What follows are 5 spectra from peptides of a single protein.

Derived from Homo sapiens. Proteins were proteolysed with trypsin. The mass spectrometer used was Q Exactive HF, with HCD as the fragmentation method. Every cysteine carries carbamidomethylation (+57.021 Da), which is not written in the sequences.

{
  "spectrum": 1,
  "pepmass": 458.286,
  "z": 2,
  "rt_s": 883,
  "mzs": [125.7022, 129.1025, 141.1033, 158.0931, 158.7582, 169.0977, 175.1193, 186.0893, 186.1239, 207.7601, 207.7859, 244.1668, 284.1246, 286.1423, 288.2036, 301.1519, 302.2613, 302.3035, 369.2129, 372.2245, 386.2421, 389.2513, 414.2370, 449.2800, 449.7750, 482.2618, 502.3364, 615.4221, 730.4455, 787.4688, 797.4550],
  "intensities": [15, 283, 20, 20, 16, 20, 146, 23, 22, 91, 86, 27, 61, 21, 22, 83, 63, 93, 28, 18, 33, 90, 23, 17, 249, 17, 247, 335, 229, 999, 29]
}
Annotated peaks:
175.12 y1
288.20 y2
389.25 y3
502.34 y4
615.42 y5
730.45 y6
787.47 y7
186.12 b2
301.15 b3
414.24 b4
158.09 y1-NH3
372.22 y3-NH3
169.10 b2-NH3
284.12 b3-NH3
386.24 a4
449.28 precursor-H2O 2+
449.78 precursor-NH3 2+
286.14 GDI internal
Possible sequences:
1. KGDIITIR - 99%

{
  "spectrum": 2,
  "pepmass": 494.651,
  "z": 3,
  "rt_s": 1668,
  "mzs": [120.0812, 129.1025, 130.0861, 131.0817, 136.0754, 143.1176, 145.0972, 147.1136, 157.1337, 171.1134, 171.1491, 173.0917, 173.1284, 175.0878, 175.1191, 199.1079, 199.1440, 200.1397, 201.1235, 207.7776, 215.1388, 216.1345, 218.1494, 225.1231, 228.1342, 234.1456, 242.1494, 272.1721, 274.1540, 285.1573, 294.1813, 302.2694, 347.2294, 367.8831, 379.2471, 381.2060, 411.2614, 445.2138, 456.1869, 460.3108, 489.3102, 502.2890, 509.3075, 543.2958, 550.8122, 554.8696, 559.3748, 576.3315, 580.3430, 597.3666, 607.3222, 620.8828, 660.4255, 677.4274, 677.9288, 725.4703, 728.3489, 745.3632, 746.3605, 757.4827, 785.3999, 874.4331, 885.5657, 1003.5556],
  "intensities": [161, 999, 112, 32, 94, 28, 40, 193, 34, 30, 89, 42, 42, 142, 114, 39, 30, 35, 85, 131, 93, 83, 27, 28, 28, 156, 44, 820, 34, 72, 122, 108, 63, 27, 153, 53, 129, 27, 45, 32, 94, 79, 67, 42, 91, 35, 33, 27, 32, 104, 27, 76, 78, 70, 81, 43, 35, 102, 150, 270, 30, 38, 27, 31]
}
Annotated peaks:
147.11 y1
234.15 y2
347.23 y3
460.31 y4
559.37 y5
660.43 y6
757.48 y7
379.25 y7 2+
885.57 y8
620.88 y12 2+
677.43 y13 2+
597.37 b6
725.47 b7
129.10 y1-H2O
130.09 y1-NH3
216.13 y2-H2O
509.31 b5-NH3
580.34 b6-NH3
285.16 LGN internal
411.26 PTVI internal
677.93 y13 2+ isotope
Possible sequences:
1. KLGNLAKPTVIISK - 99%

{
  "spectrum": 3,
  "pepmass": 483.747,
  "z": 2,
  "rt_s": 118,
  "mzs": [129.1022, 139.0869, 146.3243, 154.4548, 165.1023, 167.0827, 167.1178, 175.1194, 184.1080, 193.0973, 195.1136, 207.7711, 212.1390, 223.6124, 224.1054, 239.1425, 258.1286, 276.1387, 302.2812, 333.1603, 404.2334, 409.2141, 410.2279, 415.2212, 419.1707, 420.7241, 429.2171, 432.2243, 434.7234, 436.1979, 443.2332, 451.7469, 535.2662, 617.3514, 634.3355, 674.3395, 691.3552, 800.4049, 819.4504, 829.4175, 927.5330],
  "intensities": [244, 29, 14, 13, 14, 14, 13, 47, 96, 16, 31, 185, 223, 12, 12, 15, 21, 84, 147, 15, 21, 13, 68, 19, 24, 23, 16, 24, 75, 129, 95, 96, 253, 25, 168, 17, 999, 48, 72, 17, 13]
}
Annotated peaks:
175.12 y1
436.20 y3
535.27 y4
634.34 y5
691.36 y6
819.45 y7
410.23 y7 2+
276.14 b2
333.16 b3
432.22 b4
419.17 y3-NH3
212.14 b2-CH4SO
258.13 b2-H2O
404.23 a4
451.75 precursor-CH4SO 2+
Possible sequences:
1. M(ox)KGVVCTR - 99%

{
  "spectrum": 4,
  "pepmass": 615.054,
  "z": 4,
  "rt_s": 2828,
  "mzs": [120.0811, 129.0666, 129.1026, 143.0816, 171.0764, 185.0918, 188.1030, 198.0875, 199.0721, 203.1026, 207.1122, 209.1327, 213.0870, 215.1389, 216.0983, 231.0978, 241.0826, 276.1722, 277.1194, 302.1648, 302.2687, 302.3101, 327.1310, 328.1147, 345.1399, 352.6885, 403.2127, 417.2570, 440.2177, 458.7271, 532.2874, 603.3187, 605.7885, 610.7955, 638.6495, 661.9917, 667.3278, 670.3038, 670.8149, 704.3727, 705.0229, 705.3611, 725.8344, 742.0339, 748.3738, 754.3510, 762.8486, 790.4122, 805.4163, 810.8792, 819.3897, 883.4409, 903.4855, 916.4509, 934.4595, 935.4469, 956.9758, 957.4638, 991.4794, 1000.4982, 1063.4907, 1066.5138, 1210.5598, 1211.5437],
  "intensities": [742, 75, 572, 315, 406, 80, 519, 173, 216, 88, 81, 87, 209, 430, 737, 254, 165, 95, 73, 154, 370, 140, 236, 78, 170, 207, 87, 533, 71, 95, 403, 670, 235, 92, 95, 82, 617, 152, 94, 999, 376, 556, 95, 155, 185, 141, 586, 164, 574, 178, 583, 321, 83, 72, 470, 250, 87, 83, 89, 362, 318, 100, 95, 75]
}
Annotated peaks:
417.26 y3
209.13 y3 2+
532.29 y4
603.32 y5
302.16 y5 2+
704.37 y6
352.69 y6 2+
805.42 y7
403.21 y7 2+
934.46 y8
1063.49 y9
1210.56 y10
605.79 y10 2+
670.30 y11 2+
762.85 y13 2+
819.39 y14 2+
883.44 y15 2+
956.98 y16 2+
1000.50 y17 2+
667.33 y17 3+
705.02 y18 3+
216.10 b2
345.14 b3
129.10 y1-H2O
916.45 y8-H2O
458.73 y8-H2O 2+
725.83 y12-NH3 2+
810.88 y14-NH3 2+
991.48 y17-H2O 2+
198.09 b2-H2O
199.07 b2-NH3
327.13 b3-H2O
328.11 b3-NH3
440.22 b4-H2O
188.10 a2
610.80 precursor-NH3 4+
185.09 TT-H2O internal
203.10 TT internal
213.09 TE-H2O internal
231.10 TE internal
276.17 FK internal
277.12 EF internal
120.08 imm. F
705.36 y18 3+ isotope
Possible sequences:
1. NTEISFKLGQEFEETTADNRK - 99%

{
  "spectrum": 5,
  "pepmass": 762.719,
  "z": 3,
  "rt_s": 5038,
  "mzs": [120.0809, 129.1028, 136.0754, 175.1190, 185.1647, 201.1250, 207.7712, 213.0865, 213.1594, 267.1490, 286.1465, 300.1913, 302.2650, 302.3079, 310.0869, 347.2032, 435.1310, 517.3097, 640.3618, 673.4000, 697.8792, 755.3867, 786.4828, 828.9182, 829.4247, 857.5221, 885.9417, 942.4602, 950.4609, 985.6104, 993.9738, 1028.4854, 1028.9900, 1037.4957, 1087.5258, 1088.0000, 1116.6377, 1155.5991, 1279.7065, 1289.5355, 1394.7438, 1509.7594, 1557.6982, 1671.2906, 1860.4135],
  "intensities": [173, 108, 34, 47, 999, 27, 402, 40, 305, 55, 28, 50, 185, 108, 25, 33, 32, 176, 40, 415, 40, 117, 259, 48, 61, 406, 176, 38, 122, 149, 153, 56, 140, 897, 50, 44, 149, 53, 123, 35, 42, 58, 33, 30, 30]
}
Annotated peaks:
175.12 y1
347.20 y3
517.31 y5
673.40 y7
786.48 y8
857.52 y9
985.61 y10
1116.64 y11
1279.71 y12
640.36 y12 2+
1394.74 y13
697.88 y13 2+
1509.76 y14
755.39 y14 2+
828.92 y15 2+
885.94 y16 2+
950.46 y17 2+
993.97 y18 2+
1037.50 y19 2+
213.16 b2
300.19 b3
1028.49 y19-H2O 2+
1028.99 y19-NH3 2+
185.16 a2
120.08 imm. F
136.08 imm. Y
829.42 y15 2+ isotope
Possible sequences:
1. LVSSENFDDYMKALGVGLATR - 99%

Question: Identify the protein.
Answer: Myelin P2 protein (PMP2, P02689).

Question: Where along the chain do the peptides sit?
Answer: LVSSENFDDYMKALGVGLATR (11-31), KLGNLAKPTVIISK (32-45), KGDIITIR (46-53), NTEISFKLGQEFEETTADNRK (60-80), MKGVVCTR (120-127).

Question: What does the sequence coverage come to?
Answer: 72 of 132 residues (55%).